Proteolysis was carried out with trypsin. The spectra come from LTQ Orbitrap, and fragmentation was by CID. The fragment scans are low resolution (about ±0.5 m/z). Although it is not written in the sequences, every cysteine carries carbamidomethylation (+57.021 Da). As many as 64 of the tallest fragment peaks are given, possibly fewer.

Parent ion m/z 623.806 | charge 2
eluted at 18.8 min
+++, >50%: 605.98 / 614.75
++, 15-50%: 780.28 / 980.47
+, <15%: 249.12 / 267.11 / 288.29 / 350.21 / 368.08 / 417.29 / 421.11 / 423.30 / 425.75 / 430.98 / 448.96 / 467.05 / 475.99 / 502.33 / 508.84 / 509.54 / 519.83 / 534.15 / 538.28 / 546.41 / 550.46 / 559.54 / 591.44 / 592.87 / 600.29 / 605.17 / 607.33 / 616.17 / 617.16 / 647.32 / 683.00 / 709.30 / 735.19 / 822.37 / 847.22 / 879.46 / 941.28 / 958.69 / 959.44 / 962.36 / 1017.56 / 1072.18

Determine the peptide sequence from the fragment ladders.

For precursor m/z 623.806 and charge 2+: neutral mass 1245.597 Da.

Here is the y series, read from the C-terminus and starting from water plus a proton (19.018):
y2 288.29: +269.27 = a gap, perhaps L/I + R
y4 546.41: +258.12 = perhaps E + E
y5 709.30: +162.89 = Y
y6 780.28: +70.98 = A
y7 879.46: +99.18 = V
y8 980.47: +101.01 = T
Gap between the last y ion and the whole peptide (MH+): 266.13 = a gap, perhaps E + H

The b series goes from the N-terminus, and its starting value is a proton (1.007):
b2 267.11: +266.10 = a gap, perhaps E + H
b3 368.08: +100.97 = T
b4 467.05: +98.97 = V
b5 538.28: +71.23 = A

Sequence with mass gaps: [gap 266.10]TVAY[gap 258.12][gap 269.27].

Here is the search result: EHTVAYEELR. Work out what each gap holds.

266.10: EH, 266.102 by calculation
258.12: EE, 258.085 by calculation
269.27: LR, 269.185 by calculation
Peptide mass: 1245.599 Da (calculated).

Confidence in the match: 0.99
Peaks accounted for:
288.29: y2
546.41: y4
709.30: y5
780.28: y6
879.46: y7
980.47: y8
267.11: b2
368.08: b3
467.05: b4
538.28: b5
962.36: y8-H2O
249.12: b2-H2O
350.21: b3-H2O
448.96: b4-H2O
941.28: b8-H2O
614.75: parent-H2O^2